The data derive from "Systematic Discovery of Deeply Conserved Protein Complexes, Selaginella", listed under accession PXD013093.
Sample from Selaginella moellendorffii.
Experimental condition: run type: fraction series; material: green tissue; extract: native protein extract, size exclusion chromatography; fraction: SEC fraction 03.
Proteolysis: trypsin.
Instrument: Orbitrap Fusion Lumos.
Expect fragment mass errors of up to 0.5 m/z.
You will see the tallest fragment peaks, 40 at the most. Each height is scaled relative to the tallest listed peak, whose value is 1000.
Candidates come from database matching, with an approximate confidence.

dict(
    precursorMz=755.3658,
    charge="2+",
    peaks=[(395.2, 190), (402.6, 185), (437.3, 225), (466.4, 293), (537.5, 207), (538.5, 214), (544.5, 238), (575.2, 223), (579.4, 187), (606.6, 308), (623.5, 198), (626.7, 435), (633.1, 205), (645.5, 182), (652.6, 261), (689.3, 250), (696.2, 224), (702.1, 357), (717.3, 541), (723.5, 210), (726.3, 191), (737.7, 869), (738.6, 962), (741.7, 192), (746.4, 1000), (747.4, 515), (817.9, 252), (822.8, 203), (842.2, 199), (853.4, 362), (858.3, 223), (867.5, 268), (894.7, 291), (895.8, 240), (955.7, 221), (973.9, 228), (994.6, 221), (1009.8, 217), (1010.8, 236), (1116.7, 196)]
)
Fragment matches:
- y3 +YGR, 395.2
- y4 +A, 466.4
- y5 +A, 537.5
- y8 +PFL, 894.7
- y9 +D, 1009.8
- y11++ +EL, 626.7
- b8-H2O, 955.7
- precursor-H2O++, 746.4
Proposed peptide: [+42.0106]-SEELDPFLAAYGR (prob. 95%)
Modified residues: acetylation on the N-terminus | Theoretical neutral mass: 1508.7147 Da | Mass error: +1.5 ppm | Matched intensity: 23% | Backbone bonds with an ion: 6 of 12 | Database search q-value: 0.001 | Precursor neutral mass: 1508.717 Da | Residues the ladder does not order: S1-E2, E3-L4, P6-L8, Y11-R13